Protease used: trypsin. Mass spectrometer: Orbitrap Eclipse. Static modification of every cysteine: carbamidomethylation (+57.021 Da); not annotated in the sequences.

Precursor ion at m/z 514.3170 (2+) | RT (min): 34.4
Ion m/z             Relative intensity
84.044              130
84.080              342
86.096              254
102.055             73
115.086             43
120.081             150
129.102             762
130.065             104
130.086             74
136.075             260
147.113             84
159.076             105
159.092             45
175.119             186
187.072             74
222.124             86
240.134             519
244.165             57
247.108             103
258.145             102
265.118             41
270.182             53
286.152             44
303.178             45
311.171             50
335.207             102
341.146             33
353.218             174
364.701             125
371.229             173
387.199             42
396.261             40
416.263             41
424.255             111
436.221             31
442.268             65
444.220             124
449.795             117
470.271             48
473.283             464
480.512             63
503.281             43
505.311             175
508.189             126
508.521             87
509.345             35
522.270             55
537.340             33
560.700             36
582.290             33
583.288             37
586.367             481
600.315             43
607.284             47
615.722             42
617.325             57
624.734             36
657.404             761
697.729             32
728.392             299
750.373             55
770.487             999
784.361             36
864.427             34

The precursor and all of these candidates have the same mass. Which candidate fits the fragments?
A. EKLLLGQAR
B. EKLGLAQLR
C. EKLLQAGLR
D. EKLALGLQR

Answer: D
Number of matched b and y ions: 6 for A, 7 for B, 7 for C and 11 for D.

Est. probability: 99%
Matched peaks: 84.044 -> imm. E-H2O, 84.080 -> imm. K-NH3, 86.096 -> imm. L/I, 102.055 -> a_1, 175.119 -> y_1, 240.134 -> b_2-H2O, 258.145 -> b_2, 286.152 -> y_2-NH3, 303.178 -> y_2, 353.218 -> b_3-H2O, 371.229 -> b_3, 416.263 -> y_3, 424.255 -> b_4-H2O, 442.268 -> b_4, 449.795 -> y_8^2+, 473.283 -> y_4, 505.311 -> prec-H2O^2+, 537.340 -> b_5-H2O, 586.367 -> y_5, 657.404 -> y_6, 770.487 -> y_7